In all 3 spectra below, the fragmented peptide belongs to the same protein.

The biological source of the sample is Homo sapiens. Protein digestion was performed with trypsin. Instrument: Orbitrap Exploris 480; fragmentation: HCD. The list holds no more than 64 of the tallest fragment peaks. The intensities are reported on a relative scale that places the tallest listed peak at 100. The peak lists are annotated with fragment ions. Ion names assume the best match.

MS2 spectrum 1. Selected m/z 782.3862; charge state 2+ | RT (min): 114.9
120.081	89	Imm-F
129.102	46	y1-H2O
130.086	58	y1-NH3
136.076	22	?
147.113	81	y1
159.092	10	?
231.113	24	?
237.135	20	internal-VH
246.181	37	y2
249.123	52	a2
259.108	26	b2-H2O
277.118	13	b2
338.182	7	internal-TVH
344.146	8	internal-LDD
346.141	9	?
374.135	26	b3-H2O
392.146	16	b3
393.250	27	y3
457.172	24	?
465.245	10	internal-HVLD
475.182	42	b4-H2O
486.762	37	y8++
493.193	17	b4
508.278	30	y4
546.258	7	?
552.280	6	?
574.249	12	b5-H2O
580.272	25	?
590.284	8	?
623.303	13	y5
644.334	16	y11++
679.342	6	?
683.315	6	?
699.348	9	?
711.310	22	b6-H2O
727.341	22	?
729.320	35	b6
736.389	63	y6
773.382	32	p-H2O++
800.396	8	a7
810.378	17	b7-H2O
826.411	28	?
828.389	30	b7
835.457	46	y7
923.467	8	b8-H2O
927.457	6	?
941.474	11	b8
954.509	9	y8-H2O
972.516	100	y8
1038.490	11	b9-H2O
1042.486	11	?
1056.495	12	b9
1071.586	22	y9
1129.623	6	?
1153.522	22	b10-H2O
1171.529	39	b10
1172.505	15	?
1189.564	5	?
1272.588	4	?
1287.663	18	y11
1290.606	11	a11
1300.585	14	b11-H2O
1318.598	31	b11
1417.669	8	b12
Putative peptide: EFDTVHVLDDFVK, probability 0.99

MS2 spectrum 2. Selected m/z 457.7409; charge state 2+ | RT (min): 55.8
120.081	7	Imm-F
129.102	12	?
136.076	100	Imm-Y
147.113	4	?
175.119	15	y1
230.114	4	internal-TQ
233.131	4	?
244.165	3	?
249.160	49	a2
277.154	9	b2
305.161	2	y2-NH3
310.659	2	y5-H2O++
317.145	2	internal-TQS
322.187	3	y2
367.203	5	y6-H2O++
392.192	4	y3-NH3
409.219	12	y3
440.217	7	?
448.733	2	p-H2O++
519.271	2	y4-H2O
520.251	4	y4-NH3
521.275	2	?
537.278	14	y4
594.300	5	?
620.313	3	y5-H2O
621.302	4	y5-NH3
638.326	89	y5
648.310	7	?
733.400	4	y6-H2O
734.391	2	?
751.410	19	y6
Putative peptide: YLTQSFR, probability 0.99

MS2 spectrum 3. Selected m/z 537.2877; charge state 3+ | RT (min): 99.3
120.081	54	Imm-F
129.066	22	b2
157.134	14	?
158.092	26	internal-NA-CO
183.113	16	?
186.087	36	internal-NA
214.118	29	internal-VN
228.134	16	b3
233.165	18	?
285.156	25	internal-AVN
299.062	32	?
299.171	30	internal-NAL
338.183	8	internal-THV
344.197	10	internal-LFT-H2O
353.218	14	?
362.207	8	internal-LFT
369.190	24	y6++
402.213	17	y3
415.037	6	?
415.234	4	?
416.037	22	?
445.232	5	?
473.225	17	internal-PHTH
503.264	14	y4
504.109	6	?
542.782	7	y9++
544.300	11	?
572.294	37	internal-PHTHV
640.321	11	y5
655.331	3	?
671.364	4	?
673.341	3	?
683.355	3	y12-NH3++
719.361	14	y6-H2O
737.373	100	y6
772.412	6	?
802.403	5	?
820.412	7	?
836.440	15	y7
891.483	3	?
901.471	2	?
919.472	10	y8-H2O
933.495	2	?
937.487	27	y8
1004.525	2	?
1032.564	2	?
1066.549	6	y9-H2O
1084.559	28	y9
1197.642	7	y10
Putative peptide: GAVNALFTVPHTHVF, probability 0.99

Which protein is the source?
F-box DNA helicase 1 (FBH1, Q8NFZ0).

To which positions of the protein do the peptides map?
GAVNALFTVPHTHVF (682-696), YLTQSFR (697-703), EFDTVHVLDDFVK (879-891).

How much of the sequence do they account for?
35 out of 1043 residues (3%).